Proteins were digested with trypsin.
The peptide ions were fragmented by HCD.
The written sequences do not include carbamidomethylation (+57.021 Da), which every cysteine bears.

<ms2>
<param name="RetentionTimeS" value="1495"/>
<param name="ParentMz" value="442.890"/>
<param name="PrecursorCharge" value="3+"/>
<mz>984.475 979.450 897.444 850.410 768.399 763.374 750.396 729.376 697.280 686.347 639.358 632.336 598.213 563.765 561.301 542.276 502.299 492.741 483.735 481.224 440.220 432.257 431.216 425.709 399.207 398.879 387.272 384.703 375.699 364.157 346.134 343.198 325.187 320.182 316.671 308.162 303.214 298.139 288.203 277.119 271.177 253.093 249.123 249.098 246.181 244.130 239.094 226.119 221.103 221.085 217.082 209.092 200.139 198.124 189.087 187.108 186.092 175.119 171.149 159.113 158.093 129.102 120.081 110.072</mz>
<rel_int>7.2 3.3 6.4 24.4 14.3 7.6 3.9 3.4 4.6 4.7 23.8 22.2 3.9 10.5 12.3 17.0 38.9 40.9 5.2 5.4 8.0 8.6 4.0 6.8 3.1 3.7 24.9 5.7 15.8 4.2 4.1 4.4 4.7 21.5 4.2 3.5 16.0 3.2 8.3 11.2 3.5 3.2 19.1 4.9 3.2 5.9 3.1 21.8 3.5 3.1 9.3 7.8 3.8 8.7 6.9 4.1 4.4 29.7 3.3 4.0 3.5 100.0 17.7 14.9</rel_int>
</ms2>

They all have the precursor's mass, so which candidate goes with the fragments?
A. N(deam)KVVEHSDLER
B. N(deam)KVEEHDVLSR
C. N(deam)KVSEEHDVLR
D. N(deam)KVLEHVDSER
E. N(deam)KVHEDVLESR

Select C (N(deam)KVSEEHDVLR).

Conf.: probable
Marked peaks:
175.119 → y1+
288.203 → y2+
387.272 → y3+
502.299 → y4+
639.358 → y5+
320.182 → y5++
768.399 → y6+
384.703 → y6++
897.444 → y7+
984.475 → y8+
492.741 → y8++
542.276 → y9++
244.130 → b2+
343.198 → b3+
158.093 → y1-NH3+
271.177 → y2-NH3+
750.396 → y6-H2O+
375.699 → y6-H2O++
440.220 → y7-H2O++
483.735 → y8-H2O++
226.119 → b2-H2O+
325.187 → b3-H2O+
159.113 → internal VS-CO
187.108 → internal VS
189.087 → internal SE-CO
217.082 → internal SE
253.093 → internal HD
110.072 → imm. H